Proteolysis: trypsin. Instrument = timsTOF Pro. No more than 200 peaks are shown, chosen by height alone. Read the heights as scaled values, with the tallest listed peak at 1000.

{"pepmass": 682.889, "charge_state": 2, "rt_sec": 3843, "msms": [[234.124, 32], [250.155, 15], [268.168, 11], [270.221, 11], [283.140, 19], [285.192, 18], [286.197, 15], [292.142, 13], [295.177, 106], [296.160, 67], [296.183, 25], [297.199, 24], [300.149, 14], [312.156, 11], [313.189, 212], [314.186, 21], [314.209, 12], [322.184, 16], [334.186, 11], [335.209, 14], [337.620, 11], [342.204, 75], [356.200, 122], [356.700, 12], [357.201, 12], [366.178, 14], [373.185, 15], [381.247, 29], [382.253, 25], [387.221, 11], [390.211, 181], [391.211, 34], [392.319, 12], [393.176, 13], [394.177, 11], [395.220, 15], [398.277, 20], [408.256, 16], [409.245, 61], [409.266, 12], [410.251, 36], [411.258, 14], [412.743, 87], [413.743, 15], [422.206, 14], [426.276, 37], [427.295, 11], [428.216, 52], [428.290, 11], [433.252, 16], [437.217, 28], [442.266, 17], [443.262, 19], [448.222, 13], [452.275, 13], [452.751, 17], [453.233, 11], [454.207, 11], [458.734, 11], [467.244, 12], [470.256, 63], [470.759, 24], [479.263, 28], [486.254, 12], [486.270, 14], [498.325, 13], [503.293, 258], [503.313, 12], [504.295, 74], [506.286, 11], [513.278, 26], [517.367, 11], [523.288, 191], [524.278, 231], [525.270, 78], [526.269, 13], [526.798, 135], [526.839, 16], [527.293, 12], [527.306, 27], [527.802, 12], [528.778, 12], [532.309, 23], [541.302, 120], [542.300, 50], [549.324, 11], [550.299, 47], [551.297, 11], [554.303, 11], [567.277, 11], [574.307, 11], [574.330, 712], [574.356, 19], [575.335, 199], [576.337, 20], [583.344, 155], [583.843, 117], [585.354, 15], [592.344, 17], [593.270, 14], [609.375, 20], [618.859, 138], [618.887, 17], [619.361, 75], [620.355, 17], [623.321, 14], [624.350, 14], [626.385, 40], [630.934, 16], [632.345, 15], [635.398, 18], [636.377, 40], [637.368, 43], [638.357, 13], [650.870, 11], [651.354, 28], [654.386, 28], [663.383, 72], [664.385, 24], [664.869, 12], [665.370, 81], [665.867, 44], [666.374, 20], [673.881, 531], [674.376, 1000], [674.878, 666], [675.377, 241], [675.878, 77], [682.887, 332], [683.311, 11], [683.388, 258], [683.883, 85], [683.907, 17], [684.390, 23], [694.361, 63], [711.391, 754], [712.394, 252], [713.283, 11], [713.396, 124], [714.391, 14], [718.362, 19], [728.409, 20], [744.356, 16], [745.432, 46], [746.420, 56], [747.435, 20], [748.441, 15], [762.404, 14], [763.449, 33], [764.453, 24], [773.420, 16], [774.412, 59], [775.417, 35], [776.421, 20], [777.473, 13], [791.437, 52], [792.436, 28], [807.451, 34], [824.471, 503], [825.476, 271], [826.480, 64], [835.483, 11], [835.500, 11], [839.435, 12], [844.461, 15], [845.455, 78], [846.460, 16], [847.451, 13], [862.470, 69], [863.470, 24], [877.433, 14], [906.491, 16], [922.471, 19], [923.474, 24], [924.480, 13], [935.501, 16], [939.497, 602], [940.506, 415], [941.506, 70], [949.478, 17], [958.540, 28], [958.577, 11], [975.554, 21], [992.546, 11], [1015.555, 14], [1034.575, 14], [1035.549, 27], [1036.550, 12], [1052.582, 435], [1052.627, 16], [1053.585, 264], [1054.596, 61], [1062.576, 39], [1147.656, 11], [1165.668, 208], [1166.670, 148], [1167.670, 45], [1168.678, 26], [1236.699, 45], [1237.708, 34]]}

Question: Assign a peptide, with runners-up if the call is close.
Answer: QALLDLHALGSAR, confident

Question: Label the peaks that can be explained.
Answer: 390.211 y4 | 503.293 y5 | 574.330 y6 | 711.391 y7 | 356.200 y7++ | 824.471 y8 | 412.743 y8++ | 939.497 y9 | 470.256 y9++ | 1052.582 y10 | 526.798 y10++ | 1165.668 y11 | 583.344 y11++ | 1236.699 y12 | 618.859 y12++ | 313.189 b3 | 426.276 b4 | 541.302 b5 | 654.386 b6 | 791.437 b7 | 862.470 b8 | 975.554 b9 | 373.185 y4-NH3 | 486.270 y5-NH3 | 694.361 y7-NH3 | 807.451 y8-NH3 | 922.471 y9-NH3 | 1034.575 y10-H2O | 1035.549 y10-NH3 | 1147.656 y11-H2O | 295.177 b3-H2O | 296.160 b3-NH3 | 408.256 b4-H2O | 409.245 b4-NH3 | 523.288 b5-H2O | 524.278 b5-NH3 | 636.377 b6-H2O | 637.368 b6-NH3 | 773.420 b7-H2O | 774.412 b7-NH3 | 387.221 b7-H2O++ | 844.461 b8-H2O | 845.455 b8-NH3 | 958.540 b9-NH3 | 1015.555 b10-NH3 | 285.192 a3 | 398.277 a4 | 626.385 a6 | 763.449 a7 | 673.881 p-H2O++ | 674.376 p-NH3++ | 682.887 p++ | 342.204 LLD internal | 366.178 DLH internal | 437.217 DLHA internal | 479.263 LDLH internal | 296.183 b3-H2O 13C | 356.700 y7++ 13C | 391.211 y4 13C | 410.251 b4-NH3 13C | 411.258 b4-NH3 13C2 | 470.759 y9++ 13C | 504.295 y5 13C | 542.300 b5 13C | 575.335 y6 13C | 576.337 y6 13C2 | 583.843 y11++ 13C | 619.361 y12++ 13C | 674.878 p-NH3++ 13C | 675.377 p-NH3++ 13C2 | 675.878 p-NH3++ 13C3 | 683.388 p++ 13C | 712.394 y7 13C | 713.396 y7 13C2 | 764.453 a7 13C | 775.417 b7-NH3 13C | 776.421 b7-NH3 13C2 | 792.436 b7 13C | 825.476 y8 13C | 826.480 y8 13C2 | 846.460 b8-NH3 13C | 863.470 b8 13C | 940.506 y9 13C | 941.506 y9 13C2 | 1036.550 y10-NH3 13C | 1053.585 y10 13C | 1054.596 y10 13C2 | 1166.670 y11 13C | 1167.670 y11 13C2 | 1168.678 y11 13C3 | 1237.708 y12 13C

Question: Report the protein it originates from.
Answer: Ferritin light chain (FTL, P02792), residues 109 to 121.